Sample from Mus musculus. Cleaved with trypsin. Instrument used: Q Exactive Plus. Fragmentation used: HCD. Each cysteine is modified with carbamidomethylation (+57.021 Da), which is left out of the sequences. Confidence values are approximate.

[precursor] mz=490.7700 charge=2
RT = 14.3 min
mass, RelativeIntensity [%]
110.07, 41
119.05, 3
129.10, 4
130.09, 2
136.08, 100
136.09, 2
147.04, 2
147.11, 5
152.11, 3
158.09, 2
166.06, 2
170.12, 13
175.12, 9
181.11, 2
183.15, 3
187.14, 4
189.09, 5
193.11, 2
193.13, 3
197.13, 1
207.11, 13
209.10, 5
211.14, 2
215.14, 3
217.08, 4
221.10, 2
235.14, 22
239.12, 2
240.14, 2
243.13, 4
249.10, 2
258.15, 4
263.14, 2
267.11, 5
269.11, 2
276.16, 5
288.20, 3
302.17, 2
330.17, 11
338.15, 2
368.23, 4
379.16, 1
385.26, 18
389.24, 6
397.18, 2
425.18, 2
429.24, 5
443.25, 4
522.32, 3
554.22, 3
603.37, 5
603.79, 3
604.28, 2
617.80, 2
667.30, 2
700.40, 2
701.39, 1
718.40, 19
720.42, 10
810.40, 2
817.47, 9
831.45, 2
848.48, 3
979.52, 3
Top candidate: YVDK(+86.04)LEK - fairly confident
Modifications: hydroxyisobutyrylation on K4
Elemental formula: C45H73N9O15
Theoretical neutral mass: 979.5226 Da
Bond coverage: 6 of 6
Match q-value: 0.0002
Measured neutral mass: 979.525 Da
Residues the ladder does not order: none
Annotated peaks: 136.08 [imm. Y] | 235.14 [a2] | 718.40 [y5] | 330.17 [int(DK(+86.04))] | 817.47 [y6] | 389.24 [y3] | 429.24 [int(VDK(+86.04))] | 603.37 [y4] | 276.16 [y2] | 147.11 [y1] | 129.10 [y1-H2O] | 443.25 [int(DK(+86.04)L)] | 258.15 [y2-H2O] | 243.13 [int(LE)] | 215.14 [int(LE-CO)] | 302.17 [int(DK(+86.04)-CO)] | 130.09 [y1-NH3] | 263.14 [b2] | 700.40 [y5-H2O]